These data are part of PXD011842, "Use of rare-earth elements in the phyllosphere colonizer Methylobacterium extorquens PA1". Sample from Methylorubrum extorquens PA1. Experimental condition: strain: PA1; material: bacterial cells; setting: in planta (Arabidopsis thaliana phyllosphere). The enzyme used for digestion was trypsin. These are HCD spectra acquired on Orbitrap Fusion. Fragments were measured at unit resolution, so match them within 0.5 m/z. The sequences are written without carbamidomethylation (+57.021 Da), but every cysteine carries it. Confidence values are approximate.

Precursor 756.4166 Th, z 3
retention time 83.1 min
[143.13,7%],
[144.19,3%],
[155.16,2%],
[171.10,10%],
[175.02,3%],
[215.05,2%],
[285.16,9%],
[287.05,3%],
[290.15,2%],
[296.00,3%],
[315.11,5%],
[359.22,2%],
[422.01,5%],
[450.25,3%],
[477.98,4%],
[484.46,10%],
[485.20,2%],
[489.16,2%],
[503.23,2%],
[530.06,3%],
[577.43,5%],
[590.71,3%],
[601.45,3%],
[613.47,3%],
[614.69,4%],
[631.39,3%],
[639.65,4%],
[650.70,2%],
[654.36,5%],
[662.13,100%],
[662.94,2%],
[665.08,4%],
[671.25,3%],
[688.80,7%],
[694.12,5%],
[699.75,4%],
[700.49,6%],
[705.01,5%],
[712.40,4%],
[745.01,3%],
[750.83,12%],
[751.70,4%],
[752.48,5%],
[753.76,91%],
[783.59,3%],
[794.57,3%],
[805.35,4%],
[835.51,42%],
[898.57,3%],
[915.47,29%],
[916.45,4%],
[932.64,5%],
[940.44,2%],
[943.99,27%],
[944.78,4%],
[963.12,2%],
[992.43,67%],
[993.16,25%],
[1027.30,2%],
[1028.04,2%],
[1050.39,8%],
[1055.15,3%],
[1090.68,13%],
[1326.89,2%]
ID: VANPGCYPTGAIALLRPLVER
Reliability: 0.99
Other possibilities: none found
PTMs: only the fixed ones
Chemical formula: C101H167N29O28S
Precursor error: +1.0 ppm
Source protein: N-acetyl-gamma-glutamyl-phosphate reductase (argC, A0A1S1P5A1)
Protein's organism: Methylorubrum extorquens
Observed mass: 2266.228 Da
Interpreted peaks: 662.13: y18+++ | 753.76: y14++ | 992.43: y18++ | 915.47: y16++ | 943.99: y17++ | 750.83: precursor-H2O+++ | 171.10: b2+ | 285.16: b3+ | 654.36: y12++ | 705.01: y13++ | 752.48: y6-NH3+ | 601.45: b12++ | 613.47: y5+ | 175.02: y1+